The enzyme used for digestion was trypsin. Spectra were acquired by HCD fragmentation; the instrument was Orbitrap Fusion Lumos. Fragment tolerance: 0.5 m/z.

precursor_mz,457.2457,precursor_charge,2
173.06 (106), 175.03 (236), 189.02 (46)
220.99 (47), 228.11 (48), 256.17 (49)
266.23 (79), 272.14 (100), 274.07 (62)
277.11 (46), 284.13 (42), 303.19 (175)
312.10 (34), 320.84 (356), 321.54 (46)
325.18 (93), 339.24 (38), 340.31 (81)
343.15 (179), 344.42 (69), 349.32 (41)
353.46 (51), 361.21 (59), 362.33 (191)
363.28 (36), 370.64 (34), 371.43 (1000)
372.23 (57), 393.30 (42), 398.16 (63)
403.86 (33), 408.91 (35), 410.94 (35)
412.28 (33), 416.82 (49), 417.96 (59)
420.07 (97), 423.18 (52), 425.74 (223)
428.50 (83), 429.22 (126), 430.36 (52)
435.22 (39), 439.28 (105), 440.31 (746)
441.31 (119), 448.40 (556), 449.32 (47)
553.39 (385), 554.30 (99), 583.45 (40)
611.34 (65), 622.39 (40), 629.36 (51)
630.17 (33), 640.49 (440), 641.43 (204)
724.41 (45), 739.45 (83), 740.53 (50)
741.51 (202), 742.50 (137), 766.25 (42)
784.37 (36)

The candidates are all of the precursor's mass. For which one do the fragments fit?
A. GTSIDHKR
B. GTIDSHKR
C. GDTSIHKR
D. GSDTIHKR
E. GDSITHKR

The answer is GDTSIHKR, option C. How many b and y ions does each candidate match? 7 for A, 9 for B, 16 for C, 10 for D and 10 for E.

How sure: 99%
Fragment ions:
b2: 173.06
y1: 175.03
b3-H2O: 256.17
b3: 274.07
y2: 303.19
y5 2+: 320.84
b4-H2O: 343.15
b4: 361.21
y6 2+: 371.43
y3: 440.31
y3 M+1: 441.31
prec-H2O 2+: 448.40
y4: 553.39
y4 M+1: 554.30
b6: 611.34
y5-H2O: 622.39
y5: 640.49
y5 M+1: 641.43
y6-NH3: 724.41
b7: 739.45
b7 M+1: 740.53
y6: 741.51